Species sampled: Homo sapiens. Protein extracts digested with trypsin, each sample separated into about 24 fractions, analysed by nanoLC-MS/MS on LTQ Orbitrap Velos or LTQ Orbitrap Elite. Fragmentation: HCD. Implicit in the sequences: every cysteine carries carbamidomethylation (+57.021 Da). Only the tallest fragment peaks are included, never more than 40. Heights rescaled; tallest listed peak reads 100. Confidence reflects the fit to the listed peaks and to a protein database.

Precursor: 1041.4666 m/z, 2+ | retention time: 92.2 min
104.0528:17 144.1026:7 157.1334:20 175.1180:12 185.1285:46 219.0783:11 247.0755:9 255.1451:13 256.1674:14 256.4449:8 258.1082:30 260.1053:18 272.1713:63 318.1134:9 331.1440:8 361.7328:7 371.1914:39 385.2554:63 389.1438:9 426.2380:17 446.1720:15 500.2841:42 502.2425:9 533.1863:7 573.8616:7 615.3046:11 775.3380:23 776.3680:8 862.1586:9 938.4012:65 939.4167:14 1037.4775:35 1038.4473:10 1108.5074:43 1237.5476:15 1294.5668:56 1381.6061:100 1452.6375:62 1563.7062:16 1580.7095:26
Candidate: LAADMQASGEAVYCDDIPR
ID confidence: 0.99
Other candidates: nothing close
Chemical formula: C86H136N24O32S2
Error: -0.4 ppm
Source protein: Xanthine dehydrogenase/oxidase (XDH, P47989)
Taxon: Homo sapiens
Explained peaks:
104.0528 17 immonium M
144.1026 7 ?
157.1334 20 a2
175.1180 12 y1
185.1285 46 b2
219.0783 11 internal-DM-CO
247.0755 9 internal-DM
255.1451 13 y2-NH3
256.1674 14 b3
256.4449 8 ?
258.1082 30 internal-AAD
260.1053 18 internal-MQ
272.1713 63 y2
318.1134 9 internal-ADM
331.1440 8 internal-MQA
361.7328 7 ?
371.1914 39 b4
385.2554 63 y3
389.1438 9 ?
426.2380 17 ?
446.1720 15 internal-ADMQ
500.2841 42 y4
502.2425 9 ?
533.1863 7 ?
573.8616 7 ?
615.3046 11 y5
775.3380 23 y6
776.3680 8 ?
862.1586 9 ?
938.4012 65 y7
939.4167 14 ?
1037.4775 35 y8
1038.4473 10 ?
1108.5074 43 y9
1237.5476 15 y10
1294.5668 56 y11
1381.6061 100 y12
1452.6375 62 y13
1563.7062 16 ?
1580.7095 26 y14